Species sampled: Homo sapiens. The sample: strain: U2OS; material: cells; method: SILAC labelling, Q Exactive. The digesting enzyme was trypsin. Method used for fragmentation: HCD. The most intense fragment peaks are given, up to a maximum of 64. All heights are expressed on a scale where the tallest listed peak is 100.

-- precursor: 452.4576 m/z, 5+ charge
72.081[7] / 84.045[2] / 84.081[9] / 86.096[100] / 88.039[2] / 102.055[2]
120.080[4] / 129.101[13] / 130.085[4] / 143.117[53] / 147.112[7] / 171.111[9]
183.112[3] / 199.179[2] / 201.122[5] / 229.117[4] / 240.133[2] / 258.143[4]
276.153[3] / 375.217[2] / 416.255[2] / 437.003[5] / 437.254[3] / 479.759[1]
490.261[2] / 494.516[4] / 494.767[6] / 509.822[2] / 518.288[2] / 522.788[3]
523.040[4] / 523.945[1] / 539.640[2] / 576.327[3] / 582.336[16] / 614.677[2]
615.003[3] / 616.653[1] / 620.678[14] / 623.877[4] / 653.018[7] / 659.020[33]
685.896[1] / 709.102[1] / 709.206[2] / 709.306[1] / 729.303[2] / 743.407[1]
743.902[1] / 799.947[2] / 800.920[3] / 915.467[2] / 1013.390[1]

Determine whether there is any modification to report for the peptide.
No reportable modification.

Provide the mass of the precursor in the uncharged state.
(m/z − 1.00728) × 5 = 2257.252 Da.

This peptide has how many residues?
19 residues long.

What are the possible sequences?
GLLDDLRNDLDRLFVKVEK [secure]

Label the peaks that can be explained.
147.112 y1; 276.153 y2; 375.217 y3; 509.822 y8^2+; 623.877 y10^2+; 416.255 y10^3+; 582.336 y14^3+; 620.678 y15^3+; 659.020 y16^3+; 171.111 b2; 129.101 y1-18; 130.085 y1-17; 258.143 y2-18; 143.117 a2; 201.122 internal LD-28; 229.117 internal LD; 72.081 Imm-V; 84.045 Imm-E-18; 84.081 Imm-K-17; 86.096 Imm-L/I; 88.039 Imm-D; 102.055 Imm-E; 120.080 Imm-F

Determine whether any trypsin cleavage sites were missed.
The enzyme failed to cut after R7, R12 and K16, giving a count of 3.

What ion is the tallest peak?
The signal at m/z 86.096 corresponds to Imm-L/I, namely the immonium ion of leucine or isoleucine.

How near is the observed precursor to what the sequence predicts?
Compared with the calculated m/z (452.4559), the error amounts to +3.8 ppm.